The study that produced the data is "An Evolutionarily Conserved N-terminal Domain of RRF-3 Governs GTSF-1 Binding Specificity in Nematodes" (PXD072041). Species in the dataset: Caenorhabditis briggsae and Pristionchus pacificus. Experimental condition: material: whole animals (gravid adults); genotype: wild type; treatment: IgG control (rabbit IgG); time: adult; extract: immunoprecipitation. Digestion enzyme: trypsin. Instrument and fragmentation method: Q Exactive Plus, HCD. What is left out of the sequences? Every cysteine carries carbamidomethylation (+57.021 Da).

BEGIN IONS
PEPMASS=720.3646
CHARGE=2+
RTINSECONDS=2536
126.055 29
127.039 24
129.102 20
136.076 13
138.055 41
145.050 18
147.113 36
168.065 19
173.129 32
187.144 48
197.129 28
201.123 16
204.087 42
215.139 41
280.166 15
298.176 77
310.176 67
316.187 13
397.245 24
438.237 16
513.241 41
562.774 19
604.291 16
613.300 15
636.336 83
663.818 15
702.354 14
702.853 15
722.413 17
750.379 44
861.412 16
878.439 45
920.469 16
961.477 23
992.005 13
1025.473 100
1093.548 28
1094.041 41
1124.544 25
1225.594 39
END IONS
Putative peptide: ITTVM[Oxidation]QNPTQYK (confident)
PTMs: oxidation on M5
Elemental formula: C62H102N16O21S
Mass error: +1.4 ppm
Backbone bonds with an ion: 10 of 11
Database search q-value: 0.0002
Protein match: Small ribosomal subunit protein uS13 (WBGene00277091, A0A454XYS4)
Residues: 68-79
Taxon: Pristionchus pacificus
Precursor neutral mass: 1438.715 Da
Residues the ladder does not order: P8-T9
Peak assignments:
* 1025.473 = y8
* 636.336 = y5
* 298.176 = b3-18
* 310.176 = y2
* 187.144 = a2
* 878.439 = y7
* 750.379 = y6
* 215.139 = b2
* 513.241 = y8^2+
* 1225.594 = y10
* 147.113 = y1
* 173.129 = internal TV-28
* 197.129 = b2-18
* 1124.544 = y9
* 397.245 = b4-18
* 961.477 = y8-64
* 129.102 = y1-18
* 562.774 = y9^2+
* 861.412 = y7-17
* 438.237 = y3
* 201.123 = internal TV
* 604.291 = y10-18^2+
* 663.818 = y11^2+
* 613.300 = y10^2+
* 136.076 = Imm-Y
* 316.187 = b3